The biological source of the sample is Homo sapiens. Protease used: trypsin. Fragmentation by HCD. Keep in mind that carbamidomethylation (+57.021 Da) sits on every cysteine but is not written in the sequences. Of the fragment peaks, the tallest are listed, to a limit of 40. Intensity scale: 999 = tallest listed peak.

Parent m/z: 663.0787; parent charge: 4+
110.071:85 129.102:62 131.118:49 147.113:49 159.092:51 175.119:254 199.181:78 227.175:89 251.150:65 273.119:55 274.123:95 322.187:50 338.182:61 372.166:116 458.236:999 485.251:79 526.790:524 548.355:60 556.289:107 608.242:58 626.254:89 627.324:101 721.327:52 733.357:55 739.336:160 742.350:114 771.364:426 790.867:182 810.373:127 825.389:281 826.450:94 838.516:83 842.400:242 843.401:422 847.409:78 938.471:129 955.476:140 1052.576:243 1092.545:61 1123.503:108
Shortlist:
  FSHLAADTIIN(+0.98)GGATSHLAPTDPADR	99%
Mods: deamidation on N11 | Elemental formula: C114H177N33O40 | Theoretical neutral mass: 2648.2831 Da | Precursor error: +1.0 ppm | Bond coverage: 15 of 25 | Species: Homo sapiens | Observed mass: 2648.286 Da | Stretches of unproven order: F1-H3, G12-S16, P20-D22, P23-D25
Matched peaks: 458.236 is y4, 771.364 is y7, 843.401 is b8, 825.389 is b8-H2O, 175.119 is y1, 842.400 is y8, 790.867 is y16++, 955.476 is y9, 938.471 is b9-H2O, 372.166 is b3, 742.350 is b7, 556.289 is b5, 627.324 is b6, 227.175 is int(II), 110.071 is immonium H, 485.251 is b4, 199.181 is int(II-CO), 847.409 is y17++, 251.150 is int(HL), 338.182 is int(SHL), 1092.545 is y10, 733.357 is y15++, 273.119 is y2-NH3, 322.187 is int(HLA)